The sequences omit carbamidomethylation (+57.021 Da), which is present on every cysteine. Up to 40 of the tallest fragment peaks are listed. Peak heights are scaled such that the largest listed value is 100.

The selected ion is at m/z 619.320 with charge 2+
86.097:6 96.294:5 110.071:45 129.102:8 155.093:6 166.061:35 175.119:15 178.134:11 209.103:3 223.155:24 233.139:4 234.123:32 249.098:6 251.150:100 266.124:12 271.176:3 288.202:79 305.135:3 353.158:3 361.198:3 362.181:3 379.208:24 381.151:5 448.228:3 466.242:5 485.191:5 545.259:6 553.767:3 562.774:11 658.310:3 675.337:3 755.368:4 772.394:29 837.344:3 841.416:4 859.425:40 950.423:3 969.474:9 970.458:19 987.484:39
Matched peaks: 175.12 = y1 +R, 288.20 = y2 +I, 675.34 = y6, 772.39 = y7 +P, 859.43 = y8 +S, 987.48 = y9 +Q, 562.77 = y10++ +H, 251.15 = b2 +LH, 379.21 = b3 +Q, 466.24 = b4 +S, 950.42 = b9, 271.18 = y2-NH3, 658.31 = y6-NH3, 755.37 = y7-NH3, 841.42 = y8-H2O, 969.47 = y9-H2O, 970.46 = y9-NH3, 553.77 = y10-H2O++, 233.14 = b2-H2O, 361.20 = b3-H2O, 362.18 = b3-NH3, 448.23 = b4-H2O, 223.16 = a2, 266.12 = int(HQ), 353.16 = int(HQS), 86.10 = L/I immonium, 110.07 = H immonium
Peptide: LHQSPTGNDIR
Probability: 0.99
Alternative assignments: none found
Mods: none
Calculated mass: 1236.6211 Da
Explained intensity: 80%
Protein match: Mechanosensing system component YbdG (ybdG, P0AAT4)
Species: Escherichia coli
Order taken from the database: T6-D9

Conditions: The biological source of the sample is Escherichia coli. Digestion of the proteins employed trypsin. Acquisition: HCD on Q Exactive.